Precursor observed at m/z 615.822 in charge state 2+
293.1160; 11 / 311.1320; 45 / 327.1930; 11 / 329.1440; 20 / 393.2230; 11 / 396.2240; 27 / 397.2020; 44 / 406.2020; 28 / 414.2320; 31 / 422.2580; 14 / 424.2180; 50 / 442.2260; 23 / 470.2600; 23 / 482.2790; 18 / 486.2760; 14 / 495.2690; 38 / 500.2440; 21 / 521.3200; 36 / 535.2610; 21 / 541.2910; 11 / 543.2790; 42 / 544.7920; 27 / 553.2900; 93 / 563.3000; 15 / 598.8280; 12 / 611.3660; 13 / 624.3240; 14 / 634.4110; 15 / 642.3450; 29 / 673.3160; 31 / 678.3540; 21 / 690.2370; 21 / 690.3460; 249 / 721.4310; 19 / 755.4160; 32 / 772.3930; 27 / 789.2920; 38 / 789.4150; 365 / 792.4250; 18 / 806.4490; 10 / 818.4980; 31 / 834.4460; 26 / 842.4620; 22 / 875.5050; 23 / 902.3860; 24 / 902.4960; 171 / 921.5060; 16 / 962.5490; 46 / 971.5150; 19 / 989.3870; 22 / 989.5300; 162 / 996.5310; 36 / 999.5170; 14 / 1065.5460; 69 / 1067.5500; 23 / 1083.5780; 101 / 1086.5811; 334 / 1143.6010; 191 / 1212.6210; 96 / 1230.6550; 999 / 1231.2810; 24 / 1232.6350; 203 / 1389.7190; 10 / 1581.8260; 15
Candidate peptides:
* SGPSIVHRKCF (99%)
Formula: C54H87N17O14S | Theoretical neutral mass: 1229.6339 Da | Backbone bonds with an ion: 10 of 10 | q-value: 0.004 | Observed mass: 1229.629 Da
Assignments:
mz,ion
553.2900,y4
690.3460,y5
789.4150,y6
902.4960,y7
989.5300,y8
495.2690,y8++
1086.5811,y9
1143.6010,y10
329.1440,b4
442.2260,b5
541.2910,b6
678.3540,b7
834.4460,b8
962.5490,b9
1065.5460,b10
673.3160,y5-NH3
772.3930,y6-NH3
971.5150,y8-H2O
563.3000,y10-H2O++
311.1320,b4-H2O
424.2180,b5-H2O
414.2320,a5
422.2580,int. HRK

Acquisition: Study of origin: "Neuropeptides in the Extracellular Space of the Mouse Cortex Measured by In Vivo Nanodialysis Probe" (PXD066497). Sample source (organism): Mus musculus. The experiment did not involve protease digestion of the sample. Instrument for these spectra: timsTOF Pro.